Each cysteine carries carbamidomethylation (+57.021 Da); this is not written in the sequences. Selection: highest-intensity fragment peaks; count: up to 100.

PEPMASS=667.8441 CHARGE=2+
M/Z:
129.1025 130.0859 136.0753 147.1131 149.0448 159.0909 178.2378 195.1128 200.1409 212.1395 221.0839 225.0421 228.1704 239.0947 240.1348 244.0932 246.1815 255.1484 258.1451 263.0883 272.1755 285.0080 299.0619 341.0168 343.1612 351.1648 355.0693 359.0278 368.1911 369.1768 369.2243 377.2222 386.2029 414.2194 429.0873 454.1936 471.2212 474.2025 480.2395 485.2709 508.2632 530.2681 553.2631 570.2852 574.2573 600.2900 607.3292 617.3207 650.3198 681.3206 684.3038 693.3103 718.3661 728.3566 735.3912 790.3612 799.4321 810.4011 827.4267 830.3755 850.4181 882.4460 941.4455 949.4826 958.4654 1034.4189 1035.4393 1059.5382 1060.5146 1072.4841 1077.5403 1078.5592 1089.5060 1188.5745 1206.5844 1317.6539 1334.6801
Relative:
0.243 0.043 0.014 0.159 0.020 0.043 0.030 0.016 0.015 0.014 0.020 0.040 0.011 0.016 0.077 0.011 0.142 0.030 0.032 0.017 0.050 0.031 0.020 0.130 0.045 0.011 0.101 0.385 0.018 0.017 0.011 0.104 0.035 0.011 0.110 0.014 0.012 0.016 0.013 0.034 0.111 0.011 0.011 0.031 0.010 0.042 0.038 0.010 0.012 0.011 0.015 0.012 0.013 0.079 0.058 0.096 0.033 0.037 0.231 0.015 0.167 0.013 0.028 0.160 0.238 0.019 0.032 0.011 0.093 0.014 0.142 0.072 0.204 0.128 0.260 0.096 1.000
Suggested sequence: KEQVDQVMMVK - high, 99%
Modified residues: none | Mass error: +0.2 ppm | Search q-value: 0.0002 | Measured neutral mass: 1333.674 Da
Peak labels: 129.10 y1-18, 130.09 y1-17, 147.11 y1, 228.17 y2-18, 240.13 b2-18, 244.09 int DQ, 246.18 y2, 258.15 b2, 263.09 int MM, 343.16 int QVD, 369.18 b3-17, 377.22 y3, 386.20 b3, 414.22 b7(2+), 471.22 b8-17(2+), 474.20 int DQVM, 485.27 b4, 508.26 y4, 530.27 y9-18(2+), 607.33 y5, 718.37 y6-17, 728.36 b6, 735.39 y6, 799.43 a7, 810.40 b7-17, 827.43 b7, 850.42 y7, 941.45 b8-17, 949.48 y8, 958.47 b8, 1059.54 y9-18, 1060.51 y9-17, 1072.48 b9-17, 1077.54 y9, 1089.51 b9, 1188.57 b10, 1206.58 y10, 1334.68 prec

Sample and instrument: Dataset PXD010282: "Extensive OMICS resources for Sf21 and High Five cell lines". The study's record names Spodoptera frugiperda and Trichoplusia ni. Conditions of this sample: strain: High Five; material: cells; extract: tryptic peptides, high pH reversed-phase prefractionated; method: MaxQuant Andromeda peak list, HCD FTMS. Protease: trypsin. Note that fragments of known charge are reported as if singly charged.